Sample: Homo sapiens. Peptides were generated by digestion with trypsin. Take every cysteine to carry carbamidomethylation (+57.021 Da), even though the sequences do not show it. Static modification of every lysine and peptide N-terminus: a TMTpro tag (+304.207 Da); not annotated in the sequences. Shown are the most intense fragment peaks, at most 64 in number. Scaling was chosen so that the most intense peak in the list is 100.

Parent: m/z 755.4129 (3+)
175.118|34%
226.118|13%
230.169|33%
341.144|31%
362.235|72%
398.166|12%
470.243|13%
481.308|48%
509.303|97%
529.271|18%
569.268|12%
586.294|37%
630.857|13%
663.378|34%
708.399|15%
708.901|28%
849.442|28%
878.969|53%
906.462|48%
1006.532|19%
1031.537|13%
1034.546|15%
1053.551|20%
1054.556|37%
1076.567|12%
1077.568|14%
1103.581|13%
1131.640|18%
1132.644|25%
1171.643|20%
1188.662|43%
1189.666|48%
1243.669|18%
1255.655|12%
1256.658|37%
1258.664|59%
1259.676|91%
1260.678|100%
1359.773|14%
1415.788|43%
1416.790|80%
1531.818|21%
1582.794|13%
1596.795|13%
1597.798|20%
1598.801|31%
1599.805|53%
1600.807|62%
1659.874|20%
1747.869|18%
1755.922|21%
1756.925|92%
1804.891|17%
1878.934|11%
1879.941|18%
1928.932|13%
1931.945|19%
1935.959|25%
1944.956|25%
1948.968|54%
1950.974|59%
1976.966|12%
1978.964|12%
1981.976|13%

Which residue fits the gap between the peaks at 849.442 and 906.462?
Gap of 57.020 observed, consistent with residue mass 57.021 for glycine (G).

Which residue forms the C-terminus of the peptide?
R, that is, arginine.

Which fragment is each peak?
y1 = 175.118, y5 = 529.271, y6 = 586.294, y8 = 1131.640, y9 = 1188.662, y12 = 1415.788, y12 2+ = 708.399, y16 = 1755.922, b1 = 362.235, b2 = 509.303, b4 = 663.378, b6 = 849.442, b7 = 906.462, b9 = 1076.567, y6-NH3 = 569.268, y9-NH3 = 1171.643, a2 = 481.308, internal-PGA = 226.118, internal-PGAD = 341.144, internal-PGADG = 398.166, b9 isotope = 1077.568, y8 isotope = 1132.644, y9 isotope = 1189.666

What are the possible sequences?
1) GFPGADGVAGP[+15.9949]KGPAGER	fairly high, 90%

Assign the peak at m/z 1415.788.
What appears at m/z 1415.788 is y12, namely the last 12 residues (GVAGPKGPAGER), charge 1+.

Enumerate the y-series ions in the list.
y1, y5, y6, y8, y9, y12 and y16.